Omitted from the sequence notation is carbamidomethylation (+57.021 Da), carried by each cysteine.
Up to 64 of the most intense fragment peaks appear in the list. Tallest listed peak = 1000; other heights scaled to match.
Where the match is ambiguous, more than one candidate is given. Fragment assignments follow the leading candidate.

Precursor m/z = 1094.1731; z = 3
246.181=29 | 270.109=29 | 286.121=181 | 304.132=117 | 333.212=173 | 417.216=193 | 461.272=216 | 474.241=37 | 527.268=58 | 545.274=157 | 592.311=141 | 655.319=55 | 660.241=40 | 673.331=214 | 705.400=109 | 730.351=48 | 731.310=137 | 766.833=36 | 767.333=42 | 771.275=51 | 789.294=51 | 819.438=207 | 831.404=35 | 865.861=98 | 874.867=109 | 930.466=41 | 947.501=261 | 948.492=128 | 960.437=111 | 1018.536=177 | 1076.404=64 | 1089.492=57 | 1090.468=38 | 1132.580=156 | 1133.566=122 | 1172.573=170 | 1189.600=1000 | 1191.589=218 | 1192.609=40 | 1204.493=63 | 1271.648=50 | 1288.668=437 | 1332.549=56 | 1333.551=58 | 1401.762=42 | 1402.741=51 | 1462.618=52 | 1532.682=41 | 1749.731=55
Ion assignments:
ion	m/z
y2 +VK	246.181
y3 +S	333.212
y4 +Q	461.272
y5 +M	592.311
y6 +L	705.400
y7 +N	819.438
y8 +Q	947.501
y9 +A	1018.536
y10 +N	1132.580
y11 +G	1189.600
y12 +V	1288.668
y13 +L	1401.762
b3 +ATM	304.132
b4 +L	417.216
b5 +G	474.241
b6 +A	545.274
b7 +Q	673.331
b8 +G	730.351
b9 +T	831.404
b10 +E	960.437
b11 +E	1089.492
y8-NH3	930.466
y11-NH3	1172.573
y12-NH3	1271.648
b3-H2O	286.121
b6-H2O	527.268
b7-H2O	655.319
Candidate sequences: {"ATMLGAQGTEEDQEATDMLVGNAQNLMQSVK": 0.99}
Modified residues: none | Formula: C133H222N38O52S3 | Calculated mass: 3279.5057 Da | Precursor mass error: -2.5 ppm | Share of listed intensity explained: 74% | Backbone bonds with an ion: 21 of 30 | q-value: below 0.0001 | Measured neutral mass: 3279.497 Da | Residues the ladder does not order: A1-M3, D12-M18, V30-K31

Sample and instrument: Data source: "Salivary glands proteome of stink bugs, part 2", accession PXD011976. The sample under study is from Nezara viridula. Sample details: material: salivary glands; sex and stage: mature female; extract: soluble protein extract, trypsin digest. Proteins were subjected to digestion with trypsin. The mass spectrometer used for acquisition was Q Exactive Plus.